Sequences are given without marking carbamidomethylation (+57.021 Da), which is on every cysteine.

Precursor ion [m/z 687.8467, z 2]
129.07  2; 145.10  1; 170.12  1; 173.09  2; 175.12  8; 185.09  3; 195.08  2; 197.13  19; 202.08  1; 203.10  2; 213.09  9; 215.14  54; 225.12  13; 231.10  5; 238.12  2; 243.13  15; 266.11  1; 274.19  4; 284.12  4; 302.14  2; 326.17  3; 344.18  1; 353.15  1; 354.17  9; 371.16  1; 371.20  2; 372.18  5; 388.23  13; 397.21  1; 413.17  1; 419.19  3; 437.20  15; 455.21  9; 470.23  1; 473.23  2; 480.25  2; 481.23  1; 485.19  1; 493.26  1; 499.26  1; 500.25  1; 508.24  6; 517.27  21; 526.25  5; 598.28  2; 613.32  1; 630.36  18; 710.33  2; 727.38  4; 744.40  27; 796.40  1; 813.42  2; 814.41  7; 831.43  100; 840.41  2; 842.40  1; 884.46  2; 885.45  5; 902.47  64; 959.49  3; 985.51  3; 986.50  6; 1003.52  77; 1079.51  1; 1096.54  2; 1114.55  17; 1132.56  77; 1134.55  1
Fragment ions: 175.12 y1 | 274.19 y2 | 388.23 y3 | 517.27 y4 | 630.36 y5 | 744.40 y6 | 831.43 y7 | 902.47 y8 | 1003.52 y9 | 1132.56 y10 | 243.13 b2 | 372.18 b3 | 473.23 b4 | 371.20 y3-NH3 | 499.26 y4-H2O | 500.25 y4-NH3 | 727.38 y6-NH3 | 813.42 y7-H2O | 814.41 y7-NH3 | 884.46 y8-H2O | 885.45 y8-NH3 | 985.51 y9-H2O | 986.50 y9-NH3 | 493.26 y9-H2O(2+) | 1114.55 y10-H2O | 225.12 b2-H2O | 354.17 b3-H2O | 455.21 b4-H2O | 526.25 b5-H2O | 840.41 b8-H2O | 215.14 a2 | 344.18 a3 | 145.10 TA-CO internal | 173.09 TA internal | 202.08 SN internal | 203.10 ET-CO internal | 213.09 ET-H2O internal | 231.10 ET internal | 284.12 ETA-H2O internal | 302.14 ETA internal
Putative peptide: EIETASNLENVR [99%]
Modified residues: none | Calculated monoisotopic mass: 1373.6787 Da | Backbone bonds with an ion: 10 of 11 | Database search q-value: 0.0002 | Source protein: oligopeptidase A (LOC113498031, A0A7E5VZF6) | Position in protein: 287-298 | Species: Trichoplusia ni | Measured neutral mass: 1373.679 Da | Residues whose order the peaks leave open: E1-I2

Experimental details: Species listed for the study: Spodoptera frugiperda and Trichoplusia ni. Conditions of this sample: strain: High Five; material: cells; extract: tryptic peptides, high pH reversed-phase prefractionated; method: MaxQuant Andromeda peak list, HCD FTMS. Proteins were cut into peptides with trypsin. Multiply charged fragments may be listed at their singly charged m/z, since the data were charge-deconvoluted.